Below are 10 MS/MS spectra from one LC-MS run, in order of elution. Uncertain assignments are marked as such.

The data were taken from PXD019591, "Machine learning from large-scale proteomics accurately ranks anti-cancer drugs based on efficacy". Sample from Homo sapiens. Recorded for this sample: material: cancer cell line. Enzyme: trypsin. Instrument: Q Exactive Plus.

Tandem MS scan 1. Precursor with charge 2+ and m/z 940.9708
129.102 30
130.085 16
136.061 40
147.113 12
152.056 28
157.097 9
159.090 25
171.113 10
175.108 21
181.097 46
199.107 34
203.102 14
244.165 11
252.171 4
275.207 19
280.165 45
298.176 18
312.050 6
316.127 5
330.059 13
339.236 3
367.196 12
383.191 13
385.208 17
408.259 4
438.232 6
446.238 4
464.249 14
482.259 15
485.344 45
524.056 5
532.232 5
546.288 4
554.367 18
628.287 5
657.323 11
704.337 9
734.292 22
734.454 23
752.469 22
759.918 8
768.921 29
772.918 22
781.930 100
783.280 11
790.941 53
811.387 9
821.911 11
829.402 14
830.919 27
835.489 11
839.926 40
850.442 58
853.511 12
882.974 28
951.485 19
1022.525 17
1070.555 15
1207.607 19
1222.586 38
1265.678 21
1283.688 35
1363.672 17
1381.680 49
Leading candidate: TTPTVSSGQATPTS(ph)PIKK
Chance of being right: 0.98
Also possible: -
Fragment annotation: 129.102 y1-H2O | 130.085 y1-NH3 | 147.113 y1 | 171.113 internal TP-CO | 175.108 a2 | 181.097 internal TP-H2O | 199.107 internal TP | 203.102 b2 | 275.207 y2 | 280.165 internal PTV-H2O | 298.176 internal PTV | 339.236 internal PIK | 383.191 b4-H2O | 385.208 internal PTVS | 482.259 b5-H2O | 485.344 y4 | 554.367 y5-H3PO4 | 704.337 internal PTS(ph)PIK | 752.469 y7-H3PO4 | 790.941 y16-H3PO4++ | 830.919 y16-H2O++ | 839.926 y16++ | 850.442 y7 | 853.511 y8-H3PO4 | 951.485 y8 | 1022.525 y9 | 1207.607 y11 | 1283.688 y13-H3PO4 | 1363.672 y13-H2O | 1381.680 y13

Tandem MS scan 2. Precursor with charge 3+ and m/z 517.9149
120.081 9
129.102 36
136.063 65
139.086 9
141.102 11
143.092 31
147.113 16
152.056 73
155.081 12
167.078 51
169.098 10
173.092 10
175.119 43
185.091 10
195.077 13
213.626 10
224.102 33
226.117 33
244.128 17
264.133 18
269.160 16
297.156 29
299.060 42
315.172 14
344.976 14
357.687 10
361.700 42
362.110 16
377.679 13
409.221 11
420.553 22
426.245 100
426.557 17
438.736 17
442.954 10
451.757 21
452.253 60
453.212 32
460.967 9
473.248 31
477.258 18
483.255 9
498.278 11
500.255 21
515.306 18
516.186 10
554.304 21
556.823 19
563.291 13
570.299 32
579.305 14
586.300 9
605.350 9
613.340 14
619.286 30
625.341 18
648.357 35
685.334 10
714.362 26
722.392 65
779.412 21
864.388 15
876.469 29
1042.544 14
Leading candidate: AATAPPS(ph)PGPAQPGPR
Chance of being right: 0.99
Also possible: -
Fragment annotation: 175.119 y1 | 213.626 y4++ | 226.117 b3-H2O | 244.128 b3 | 297.156 b4-H2O | 361.700 y7++ | 362.110 internal PPS(ph) | 409.221 y4-NH3 | 426.245 y4 | 438.736 y9++ | 473.248 y10-H3PO4++ | 516.186 internal PPS(ph)PG | 554.304 y5 | 570.299 y12-H3PO4++ | 619.286 y12++ | 625.341 y6 | 722.392 y7 | 779.412 y8 | 876.469 y9 | 1042.544 y11-H3PO4

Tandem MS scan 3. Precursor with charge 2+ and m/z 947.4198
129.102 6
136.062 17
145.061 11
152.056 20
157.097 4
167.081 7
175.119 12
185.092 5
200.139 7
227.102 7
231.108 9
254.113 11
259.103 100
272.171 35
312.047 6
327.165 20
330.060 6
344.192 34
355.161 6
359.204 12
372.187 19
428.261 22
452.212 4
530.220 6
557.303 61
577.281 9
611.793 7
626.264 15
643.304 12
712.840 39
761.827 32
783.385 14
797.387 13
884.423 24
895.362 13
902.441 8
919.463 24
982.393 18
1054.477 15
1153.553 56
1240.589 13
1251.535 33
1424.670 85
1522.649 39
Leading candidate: SGNIPSSPTASGGGS(ph)PTSPR
Chance of being right: 0.99
Also possible: -
Fragment annotation: 145.061 b2 | 157.097 internal PS-CO | 167.081 internal PS-H2O | 175.119 y1 | 185.092 internal PS | 231.108 a3 | 259.103 b3 | 272.171 y2 | 344.192 a4 | 355.161 b4-NH3 | 359.204 y3 | 372.187 b4 | 452.212 b5-NH3 | 557.303 y5 | 577.281 y13-H3PO4++ | 626.264 y13++ | 643.304 b7 | 712.840 y16-H3PO4++ | 761.827 y16++ | 797.387 y9-H3PO4 | 884.423 y10-H3PO4 | 895.362 y9 | 982.393 y10 | 1153.553 y13-H3PO4 | 1240.589 y14-H3PO4 | 1251.535 y13 | 1424.670 y16-H3PO4 | 1522.649 y16

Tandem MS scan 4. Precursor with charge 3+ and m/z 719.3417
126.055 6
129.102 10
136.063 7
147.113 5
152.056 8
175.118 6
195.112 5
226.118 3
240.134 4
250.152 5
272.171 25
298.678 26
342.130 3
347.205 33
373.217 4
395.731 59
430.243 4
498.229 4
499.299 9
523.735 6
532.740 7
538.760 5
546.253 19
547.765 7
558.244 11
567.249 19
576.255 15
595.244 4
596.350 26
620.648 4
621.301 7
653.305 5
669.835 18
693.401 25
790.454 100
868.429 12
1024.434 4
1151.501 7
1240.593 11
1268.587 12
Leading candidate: SS(ph)PSNRPSGETSVPPPPAVGR
Chance of being right: 0.35
Also possible: S(ph)SPSNRPSGETSVPPPPAVGR, probability 0.20; SSPSNRPSGET(ph)SVPPPPAVGR, probability 0.10; SSPS(ph)NRPSGETSVPPPPAVGR, probability 0.10
Too few site-determining ions to place the modification firmly.
Fragment annotation (best match): 175.118 y1 | 195.112 internal PP | 250.152 y5++ | 298.678 y6++ | 347.205 y7++ | 395.731 y8++ | 499.299 y5 | 596.350 y6 | 693.401 y7 | 790.454 y8 | 1268.587 b13-H3PO4

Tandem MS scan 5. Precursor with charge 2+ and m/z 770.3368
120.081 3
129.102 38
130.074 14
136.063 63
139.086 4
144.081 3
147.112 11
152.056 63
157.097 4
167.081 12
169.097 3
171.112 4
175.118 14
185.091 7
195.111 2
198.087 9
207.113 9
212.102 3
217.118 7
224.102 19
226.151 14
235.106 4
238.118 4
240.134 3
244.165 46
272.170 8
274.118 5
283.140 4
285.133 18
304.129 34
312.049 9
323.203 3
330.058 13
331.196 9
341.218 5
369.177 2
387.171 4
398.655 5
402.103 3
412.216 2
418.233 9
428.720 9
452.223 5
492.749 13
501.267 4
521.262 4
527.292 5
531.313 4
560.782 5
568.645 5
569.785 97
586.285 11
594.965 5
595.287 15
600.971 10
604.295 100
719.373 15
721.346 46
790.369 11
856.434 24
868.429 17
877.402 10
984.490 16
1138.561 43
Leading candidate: AYS(ph)PGGAHGMLSSPK
Chance of being right: 0.99
Also possible: -
Fragment annotation: 129.102 y1-H2O | 147.112 y1 | 157.097 internal SP-CO | 167.081 internal SP-H2O | 185.091 internal SP | 207.113 a2 | 212.102 internal PGG | 235.106 b2 | 244.165 y2 | 283.140 internal PGGA | 304.129 b3-H3PO4 | 331.196 y3 | 402.103 b3 | 428.720 y8++ | 492.749 y10++ | 521.262 y11++ | 531.313 y5 | 560.782 y12-H2O++ | 569.785 y12++ | 604.295 y13-H3PO4++ | 719.373 y7 | 721.346 precursor-H3PO4++ | 856.434 y8 | 984.490 y10 | 1138.561 y12

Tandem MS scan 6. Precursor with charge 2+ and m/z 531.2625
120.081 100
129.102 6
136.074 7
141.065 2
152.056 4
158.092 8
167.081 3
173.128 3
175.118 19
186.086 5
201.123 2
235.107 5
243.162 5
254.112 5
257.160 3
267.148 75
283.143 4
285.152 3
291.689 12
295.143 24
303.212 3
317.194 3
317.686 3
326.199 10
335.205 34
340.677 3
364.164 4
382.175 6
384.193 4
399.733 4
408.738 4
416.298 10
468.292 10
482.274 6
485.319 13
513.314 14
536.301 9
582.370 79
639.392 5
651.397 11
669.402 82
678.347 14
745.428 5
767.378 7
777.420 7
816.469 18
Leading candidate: FFSPS(ph)LKR
Chance of being right: 0.99
Also possible: -
Fragment annotation: 120.081 F immonium | 158.092 y1-NH3 | 175.118 y1 | 235.107 internal FS | 243.162 y4-H3PO4++ | 267.148 a2 | 283.143 y4-H2O++ | 291.689 y5-H3PO4++ | 295.143 b2 | 303.212 y2 | 335.205 y6-H3PO4++ | 340.677 y5++ | 364.164 b3-H2O | 382.175 b3 | 384.193 y6++ | 408.738 y7-H3PO4++ | 416.298 y3 | 482.274 precursor-H3PO4++ | 485.319 y4-H3PO4 | 582.370 y5-H3PO4 | 669.402 y6-H3PO4 | 767.378 y6 | 816.469 y7-H3PO4

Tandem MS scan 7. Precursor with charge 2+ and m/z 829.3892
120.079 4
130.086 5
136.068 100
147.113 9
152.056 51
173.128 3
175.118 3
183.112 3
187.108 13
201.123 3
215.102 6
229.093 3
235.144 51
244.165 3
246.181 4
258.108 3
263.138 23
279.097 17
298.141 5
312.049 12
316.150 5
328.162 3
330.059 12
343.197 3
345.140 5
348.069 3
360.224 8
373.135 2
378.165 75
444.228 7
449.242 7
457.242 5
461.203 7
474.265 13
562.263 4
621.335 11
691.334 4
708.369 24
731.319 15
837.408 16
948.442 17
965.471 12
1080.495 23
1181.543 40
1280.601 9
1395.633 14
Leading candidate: unassigned

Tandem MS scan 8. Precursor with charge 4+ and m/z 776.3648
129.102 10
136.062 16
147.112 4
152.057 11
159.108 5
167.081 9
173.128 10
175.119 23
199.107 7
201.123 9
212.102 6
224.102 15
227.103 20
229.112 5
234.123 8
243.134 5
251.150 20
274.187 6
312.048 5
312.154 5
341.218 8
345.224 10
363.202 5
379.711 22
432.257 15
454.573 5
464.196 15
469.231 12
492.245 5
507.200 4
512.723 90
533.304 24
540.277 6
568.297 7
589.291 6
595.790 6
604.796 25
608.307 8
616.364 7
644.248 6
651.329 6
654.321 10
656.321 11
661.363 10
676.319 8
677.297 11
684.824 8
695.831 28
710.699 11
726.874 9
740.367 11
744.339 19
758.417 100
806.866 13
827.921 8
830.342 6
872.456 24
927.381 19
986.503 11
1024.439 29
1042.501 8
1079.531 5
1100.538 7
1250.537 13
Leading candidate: SPGSN(deam)SKVPEIEVT(ph)VEGPNNNNPQTSAVR
Chance of being right: 0.65
Also possible: S(ph)PGSNSKVPEIEVTVEGPNNNNPQTSAVR isolated at M+1, probability 0.15
Fragment annotation (best match): 167.081 b2-H2O | 175.119 y1 | 199.107 internal PE-CO | 212.102 internal PN | 224.102 b3-H2O | 227.103 internal PE | 243.134 internal EI | 274.187 y2 | 345.224 y3 | 379.711 y7++ | 432.257 y4 | 469.231 internal PEIE | 533.304 y5 | 540.277 b11-H2O++ | 568.297 internal PEIEV | 604.796 b12-H2O++ | 654.321 b13-H2O++ | 656.321 y12++ | 661.363 y6 | 676.319 y13-NH3++ | 758.417 y7 | 872.456 y8 | 986.503 y9 | 1079.531 b11-H2O | 1100.538 y10

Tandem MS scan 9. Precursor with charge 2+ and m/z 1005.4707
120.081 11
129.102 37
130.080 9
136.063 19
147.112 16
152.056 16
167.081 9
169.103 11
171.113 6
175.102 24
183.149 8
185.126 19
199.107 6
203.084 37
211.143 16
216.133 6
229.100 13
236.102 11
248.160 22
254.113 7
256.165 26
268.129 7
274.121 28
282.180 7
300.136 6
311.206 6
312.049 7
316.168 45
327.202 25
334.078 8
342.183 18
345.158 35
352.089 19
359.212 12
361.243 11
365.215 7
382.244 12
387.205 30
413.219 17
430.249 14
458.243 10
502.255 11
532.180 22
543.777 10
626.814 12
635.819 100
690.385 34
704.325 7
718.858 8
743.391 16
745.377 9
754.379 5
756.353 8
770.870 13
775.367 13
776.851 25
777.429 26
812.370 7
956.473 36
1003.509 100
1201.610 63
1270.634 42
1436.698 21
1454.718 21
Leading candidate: MALAAPSS(ph)PTPESPTMLTK
Chance of being right: 0.95
Also possible: -
Fragment annotation: 129.102 y1-H2O | 147.112 y1 | 171.113 internal PT-CO | 185.126 internal AL | 199.107 internal PT | 203.084 b2 | 248.160 y2 | 256.165 internal ALA | 316.168 b3 | 327.202 internal ALAA | 334.078 internal PSS(ph)-H2O | 352.089 internal PSS(ph) | 359.212 a4 | 361.243 y3 | 387.205 b4 | 430.249 a5 | 458.243 b5 | 502.255 y9++ | 543.777 y10-H2O++ | 635.819 y12-H3PO4++ | 690.385 y6 | 776.851 y14++ | 812.370 y15++ | 956.473 precursor-H3PO4++ | 1003.509 y9 | 1201.610 y11 | 1270.634 y12-H3PO4 | 1454.718 y14-H3PO4

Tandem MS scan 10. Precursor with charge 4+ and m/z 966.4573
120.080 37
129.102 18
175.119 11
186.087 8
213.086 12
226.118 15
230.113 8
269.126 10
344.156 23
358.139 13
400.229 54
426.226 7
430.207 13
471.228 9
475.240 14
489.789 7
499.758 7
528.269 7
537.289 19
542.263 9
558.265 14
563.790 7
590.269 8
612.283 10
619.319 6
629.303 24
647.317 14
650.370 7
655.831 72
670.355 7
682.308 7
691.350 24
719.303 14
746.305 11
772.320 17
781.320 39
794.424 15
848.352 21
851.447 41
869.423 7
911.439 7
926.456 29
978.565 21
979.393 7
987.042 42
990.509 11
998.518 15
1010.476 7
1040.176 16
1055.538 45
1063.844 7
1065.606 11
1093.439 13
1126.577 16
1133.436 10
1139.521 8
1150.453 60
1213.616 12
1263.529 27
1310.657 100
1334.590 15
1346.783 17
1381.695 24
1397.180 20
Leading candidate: unidentified